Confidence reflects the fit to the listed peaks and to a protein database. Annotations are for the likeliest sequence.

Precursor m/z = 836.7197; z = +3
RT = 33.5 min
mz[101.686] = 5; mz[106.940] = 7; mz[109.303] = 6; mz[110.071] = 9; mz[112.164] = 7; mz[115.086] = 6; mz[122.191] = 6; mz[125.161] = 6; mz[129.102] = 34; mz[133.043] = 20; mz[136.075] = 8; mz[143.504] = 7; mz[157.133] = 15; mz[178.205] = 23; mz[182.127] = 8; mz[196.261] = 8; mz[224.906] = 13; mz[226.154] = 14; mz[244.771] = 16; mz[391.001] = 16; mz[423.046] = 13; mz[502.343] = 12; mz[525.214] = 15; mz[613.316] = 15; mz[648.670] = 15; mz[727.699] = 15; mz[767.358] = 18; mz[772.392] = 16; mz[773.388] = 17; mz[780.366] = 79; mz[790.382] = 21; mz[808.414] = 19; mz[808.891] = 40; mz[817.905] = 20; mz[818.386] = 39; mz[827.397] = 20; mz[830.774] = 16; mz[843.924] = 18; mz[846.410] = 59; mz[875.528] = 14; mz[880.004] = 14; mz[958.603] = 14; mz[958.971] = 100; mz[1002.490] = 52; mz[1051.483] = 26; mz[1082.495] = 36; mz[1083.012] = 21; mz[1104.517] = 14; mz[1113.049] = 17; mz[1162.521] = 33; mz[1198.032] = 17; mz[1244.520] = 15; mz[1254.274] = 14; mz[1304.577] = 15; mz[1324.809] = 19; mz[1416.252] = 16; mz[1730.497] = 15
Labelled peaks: 790.38 y7, 1051.48 y9 +NF, 817.91 y15^2+, 846.41 y16^2+ +G, 958.97 y18^2+ +PQ, 1002.49 y19^2+ +S, 1082.50 y20^2+ +C(+57.02), 1162.52 y21^2+ +C(+57.02), 1198.03 y22^2+ +A, 772.39 y7-H2O, 808.89 y15-H2O^2+, 157.13 a2, 133.04 C(cam) immonium
Top candidate: LAC(+57.02)C(+57.02)SPQGPSGDKVNFTLC(+57.02)SGPR
Chance of being right: 90%
Next best: none in contention
Chemical formula: C103H166N32O35S3
Theoretical neutral mass: 2507.1355 Da
Mass error: +0.7 ppm
Intensity explained: 40%
Precursor neutral mass: 2507.137 Da
Stretches of unproven order: P6-Q7, P9-V14, N15-F16, T17-R23

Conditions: Recorded for this sample: run type: standard. Peptide fragmentation: HCD. Source: synthetic peptides.